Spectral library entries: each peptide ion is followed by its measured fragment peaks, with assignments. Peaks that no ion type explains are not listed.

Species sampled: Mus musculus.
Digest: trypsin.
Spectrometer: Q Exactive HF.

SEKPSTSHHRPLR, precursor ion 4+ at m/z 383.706
    peak_mz = 110.071 h = 26 assignment = immonium H
    peak_mz = 175.119 h = 15 assignment = y1
    peak_mz = 189.087 h = 42 assignment = a2
    peak_mz = 217.081 h = 13 assignment = b2
    peak_mz = 272.496 h = 12 assignment = y6^3
    peak_mz = 301.506 h = 4 assignment = y7^3
    peak_mz = 339.711 h = 36 assignment = y5^2
    peak_mz = 396.551 h = 41 assignment = y10^3
    peak_mz = 399.727 h = 2 assignment = y6-NH3^2
    peak_mz = 408.241 h = 25 assignment = y6^2
    peak_mz = 439.248 h = 11 assignment = y11^3
    peak_mz = 443.247 h = 6 assignment = y7-NH3^2
    peak_mz = 451.756 h = 38 assignment = y7^2
    peak_mz = 493.274 h = 3 assignment = y8-H2O^2
    peak_mz = 502.280 h = 30 assignment = y8^2
    peak_mz = 536.790 h = 13 assignment = y9-H2O^2
    peak_mz = 545.796 h = 76 assignment = y9^2
    peak_mz = 585.316 h = 7 assignment = y10-H2O^2
    peak_mz = 585.812 h = 11 assignment = y10-NH3^2
    peak_mz = 594.322 h = 100 assignment = y10^2
Confidence in the match: 99%

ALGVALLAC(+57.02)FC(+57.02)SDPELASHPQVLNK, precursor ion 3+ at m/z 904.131
    peak_mz = 110.071 h = 12 assignment = immonium H
    peak_mz = 120.081 h = 37 assignment = immonium F
    peak_mz = 129.102 h = 44 assignment = y1-H2O
    peak_mz = 133.043 h = 13 assignment = immonium C(cam)
    peak_mz = 147.112 h = 12 assignment = y1
    peak_mz = 157.133 h = 39 assignment = a2
    peak_mz = 185.128 h = 65 assignment = b2
    peak_mz = 228.134 h = 39 assignment = internal QV
    peak_mz = 232.075 h = 13 assignment = internal AC(+57.02)
    peak_mz = 242.149 h = 100 assignment = b3
    peak_mz = 261.155 h = 35 assignment = y2
    peak_mz = 298.211 h = 21 assignment = internal ALL
    peak_mz = 308.106 h = 21 assignment = internal C(+57.02)F
    peak_mz = 313.222 h = 49 assignment = a4
    peak_mz = 341.217 h = 35 assignment = b4
    peak_mz = 374.239 h = 28 assignment = y3
    peak_mz = 384.259 h = 24 assignment = a5
    peak_mz = 412.255 h = 64 assignment = b5
    peak_mz = 468.136 h = 13 assignment = internal C(+57.02)FC(+57.02)
    peak_mz = 497.343 h = 15 assignment = a6
    peak_mz = 510.165 h = 26 assignment = internal FC(+57.02)SD
    peak_mz = 525.337 h = 43 assignment = b6
    peak_mz = 666.865 h = 28 assignment = y12^2
    peak_mz = 698.418 h = 96 assignment = y6
    peak_mz = 921.439 h = 32 assignment = y16^2
    peak_mz = 1001.458 h = 33 assignment = y17^2
    peak_mz = 1036.978 h = 40 assignment = y18^2
    peak_mz = 1093.522 h = 15 assignment = y19^2
    peak_mz = 1094.020 h = 30 assignment = y19^2 13C
    peak_mz = 1150.060 h = 14 assignment = y20^2
    peak_mz = 1332.726 h = 77 assignment = y12
Confidence in the match: 99%

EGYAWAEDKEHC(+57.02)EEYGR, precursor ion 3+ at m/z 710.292
    peak_mz = 110.071 h = 15 assignment = immonium H
    peak_mz = 136.075 h = 70 assignment = immonium Y
    peak_mz = 159.091 h = 28 assignment = immonium W
    peak_mz = 187.071 h = 16 assignment = b2
    peak_mz = 258.122 h = 10 assignment = internal AW
    peak_mz = 332.123 h = 23 assignment = b3-H2O
    peak_mz = 350.134 h = 21 assignment = b3
    peak_mz = 395.202 h = 10 assignment = y3
    peak_mz = 403.161 h = 12 assignment = b4-H2O
    peak_mz = 475.693 h = 7 assignment = y7^2
    peak_mz = 589.241 h = 8 assignment = b5-H2O
    peak_mz = 604.260 h = 21 assignment = y9^2
    peak_mz = 661.773 h = 20 assignment = y10^2
    peak_mz = 704.284 h = 17 assignment = precursor-H2O^3
    peak_mz = 717.291 h = 11 assignment = y11-H2O^2
    peak_mz = 726.294 h = 26 assignment = y11^2
    peak_mz = 761.813 h = 100 assignment = y12^2
    peak_mz = 813.318 h = 19 assignment = y6
    peak_mz = 846.342 h = 8 assignment = y13-NH3^2
    peak_mz = 854.853 h = 72 assignment = y13^2
    peak_mz = 890.371 h = 49 assignment = y14^2
    peak_mz = 950.376 h = 21 assignment = y7
    peak_mz = 1079.417 h = 13 assignment = y8
Confidence in the match: 99%

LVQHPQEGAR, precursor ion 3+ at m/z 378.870
    peak_mz = 110.071 h = 41 assignment = immonium H
    peak_mz = 175.118 h = 10 assignment = y1
    peak_mz = 185.164 h = 43 assignment = a2
    peak_mz = 213.160 h = 5 assignment = b2
    peak_mz = 303.177 h = 7 assignment = y3
    peak_mz = 329.169 h = 20 assignment = y6^2
    peak_mz = 388.693 h = 7 assignment = y7-H2O^2
    peak_mz = 397.698 h = 26 assignment = y7^2
    peak_mz = 432.216 h = 7 assignment = y4
    peak_mz = 452.723 h = 23 assignment = y8-H2O^2
    peak_mz = 453.214 h = 11 assignment = y8-NH3^2
    peak_mz = 657.331 h = 100 assignment = y6
Confidence in the match: 99%

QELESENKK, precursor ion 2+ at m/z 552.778
    peak_mz = 129.102 h = 28 assignment = y1-H2O
    peak_mz = 130.086 h = 11 assignment = y1-NH3
    peak_mz = 147.112 h = 14 assignment = y1
    peak_mz = 230.113 h = 15 assignment = a2
    peak_mz = 240.097 h = 10 assignment = b2-H2O
    peak_mz = 243.133 h = 12 assignment = internal EL
    peak_mz = 354.165 h = 9 assignment = b3-NH3
    peak_mz = 371.192 h = 10 assignment = b3
    peak_mz = 389.249 h = 12 assignment = y3
    peak_mz = 424.227 h = 12 assignment = y7^2
    peak_mz = 518.293 h = 9 assignment = y4
    peak_mz = 543.773 h = 100 assignment = precursor-H2O^2
    peak_mz = 544.268 h = 98 assignment = precursor-NH3^2
    peak_mz = 605.326 h = 51 assignment = y5
    peak_mz = 698.295 h = 9 assignment = b6-H2O
    peak_mz = 716.357 h = 9 assignment = y6-H2O
    peak_mz = 734.363 h = 42 assignment = y6
    peak_mz = 847.447 h = 34 assignment = y7
Confidence in the match: 99%

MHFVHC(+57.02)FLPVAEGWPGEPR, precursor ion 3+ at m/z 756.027
    peak_mz = 110.071 h = 15 assignment = immonium H
    peak_mz = 120.081 h = 11 assignment = immonium F
    peak_mz = 159.091 h = 46 assignment = immonium W
    peak_mz = 169.133 h = 29 assignment = internal PV-CO
    peak_mz = 197.128 h = 21 assignment = internal PV
    peak_mz = 268.165 h = 15 assignment = internal PVA
    peak_mz = 269.106 h = 21 assignment = b2
    peak_mz = 272.171 h = 44 assignment = y2
    peak_mz = 278.147 h = 17 assignment = y5^2
    peak_mz = 406.669 h = 22 assignment = b6^2
    peak_mz = 480.204 h = 28 assignment = b7^2
    peak_mz = 536.745 h = 34 assignment = b8^2
    peak_mz = 555.287 h = 100 assignment = y5
    peak_mz = 585.271 h = 19 assignment = b9^2
    peak_mz = 741.367 h = 13 assignment = y6
    peak_mz = 798.387 h = 39 assignment = y7
    peak_mz = 927.430 h = 28 assignment = y8
    peak_mz = 959.399 h = 16 assignment = b7
    peak_mz = 998.466 h = 45 assignment = y9
    peak_mz = 1072.483 h = 51 assignment = b8
    peak_mz = 1194.589 h = 39 assignment = y11
Confidence in the match: 99%